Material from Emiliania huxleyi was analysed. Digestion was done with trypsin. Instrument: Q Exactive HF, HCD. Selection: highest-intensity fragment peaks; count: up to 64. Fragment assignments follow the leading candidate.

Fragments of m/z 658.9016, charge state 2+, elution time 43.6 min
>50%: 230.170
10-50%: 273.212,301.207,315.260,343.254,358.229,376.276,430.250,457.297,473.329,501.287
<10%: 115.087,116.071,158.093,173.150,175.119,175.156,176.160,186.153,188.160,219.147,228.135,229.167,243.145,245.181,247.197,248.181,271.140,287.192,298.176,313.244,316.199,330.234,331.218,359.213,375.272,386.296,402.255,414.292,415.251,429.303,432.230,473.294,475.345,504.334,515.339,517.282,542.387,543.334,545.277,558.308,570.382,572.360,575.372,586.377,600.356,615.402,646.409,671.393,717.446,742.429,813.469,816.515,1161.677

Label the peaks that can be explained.
230.17 -> tag ion, 271.14 -> int AAQ, 273.21 -> a(1), 301.21 -> b(1), 376.28 -> y(1), 402.26 -> a(2), 430.25 -> b(2), 473.29 -> a(3), 501.29 -> b(3), 504.33 -> y(2), 572.36 -> a(4), 575.37 -> y(3), 600.36 -> b(4), 646.41 -> y(4), 671.39 -> b(5), 717.45 -> y(5), 742.43 -> b(6), 813.47 -> b(7), 816.52 -> y(6)

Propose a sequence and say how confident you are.
[TMT6plex]-AEAVAAAQK[TMT6plex] (99%)

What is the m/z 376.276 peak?
Peak m/z 376.276 -> y(1): the last residue (K), charge 1+.

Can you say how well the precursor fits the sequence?
Against the calculated m/z of 658.9005, the error is +1.6 ppm.

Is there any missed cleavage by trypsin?
None.